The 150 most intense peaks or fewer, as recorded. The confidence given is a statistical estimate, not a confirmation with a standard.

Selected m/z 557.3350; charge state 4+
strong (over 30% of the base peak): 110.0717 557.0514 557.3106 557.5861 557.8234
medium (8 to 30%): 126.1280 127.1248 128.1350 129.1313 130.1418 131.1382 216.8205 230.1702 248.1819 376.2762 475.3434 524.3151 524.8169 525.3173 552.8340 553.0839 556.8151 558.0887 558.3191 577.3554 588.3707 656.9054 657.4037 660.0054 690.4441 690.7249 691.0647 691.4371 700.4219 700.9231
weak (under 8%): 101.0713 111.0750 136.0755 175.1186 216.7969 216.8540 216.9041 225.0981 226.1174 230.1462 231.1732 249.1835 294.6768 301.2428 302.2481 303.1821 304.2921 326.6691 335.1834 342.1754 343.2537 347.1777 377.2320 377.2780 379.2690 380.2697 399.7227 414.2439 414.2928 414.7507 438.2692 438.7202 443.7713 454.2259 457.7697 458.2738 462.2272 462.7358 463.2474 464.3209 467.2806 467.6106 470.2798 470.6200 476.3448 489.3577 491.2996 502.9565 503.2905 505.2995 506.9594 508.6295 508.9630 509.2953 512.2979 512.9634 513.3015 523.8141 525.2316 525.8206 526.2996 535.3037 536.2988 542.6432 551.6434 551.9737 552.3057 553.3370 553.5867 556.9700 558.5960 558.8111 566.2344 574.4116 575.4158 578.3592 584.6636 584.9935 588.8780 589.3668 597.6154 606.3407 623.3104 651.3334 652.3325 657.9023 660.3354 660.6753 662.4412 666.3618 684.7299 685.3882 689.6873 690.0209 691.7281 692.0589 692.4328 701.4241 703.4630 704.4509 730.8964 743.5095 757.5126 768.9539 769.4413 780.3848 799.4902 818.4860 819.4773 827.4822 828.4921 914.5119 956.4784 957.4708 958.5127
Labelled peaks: 376.28 y1 | 475.34 y2 | 574.41 y3 | 703.46 y4 | 818.49 y5 | 588.37 y6++ | 656.91 y7++ | 438.27 y7+++ | 700.42 y8++ | 467.28 y8+++ | 768.95 y9++ | 512.96 y9+++ | 343.25 b1 | 414.29 b2 | 577.36 b3 | 690.44 b4 | 827.48 b5 | 914.51 b6 | 457.77 b6++ | 526.30 b7++ | 470.28 b8+++ | 508.63 b9+++ | 551.64 b10+++ | 584.66 b11+++ | 662.44 a4 | 552.83 parent-H2O++++ | 553.08 parent-NH3++++ | 225.10 int(HS) | 110.07 imm. H | 136.08 imm. Y | 230.17 tag ion | 126.13 reporter ion | 127.12 reporter ion | 128.14 reporter ion | 129.13 reporter ion | 130.14 reporter ion | 131.14 reporter ion | 111.08 imm. H isotope | 231.17 tag ion isotope | 377.28 y1 isotope | 458.27 b6++ isotope | 467.61 y8+++ isotope | 476.34 y2 isotope | 508.96 b9+++ isotope | 509.30 b9+++ 2nd isotope | 513.30 y9+++ isotope | 551.97 b10+++ isotope | 552.31 b10+++ 2nd isotope | 553.34 parent-NH3++++ isotope | 553.59 parent-NH3++++ 2nd isotope | 575.42 y3 isotope | 578.36 b3 isotope | 584.99 b11+++ isotope | 588.88 y6++ isotope | 657.40 y7++ isotope | 657.90 y7++ 2nd isotope | 700.92 y8++ isotope | 701.42 y8++ 2nd isotope | 828.49 b5 isotope
Best candidate: (tmt)-LAYLHSHK(tmt)DEVVK(tmt)
Probability correct: 0.99
Formula: C94[13C]12H171N22[15N]3O26
Precursor error: -1.4 ppm
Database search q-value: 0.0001
Protein's organism: Rattus norvegicus
Observed mass: 2225.311 Da

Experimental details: Sample organism: Rattus norvegicus. Sample details: material: adenohypophysis; multiplexed conditions: negative control and GnRH (gonadorelin) treated. Proteins were cut into peptides with trypsin. Spectra were acquired by HCD fragmentation; the instrument was Q Exactive HF.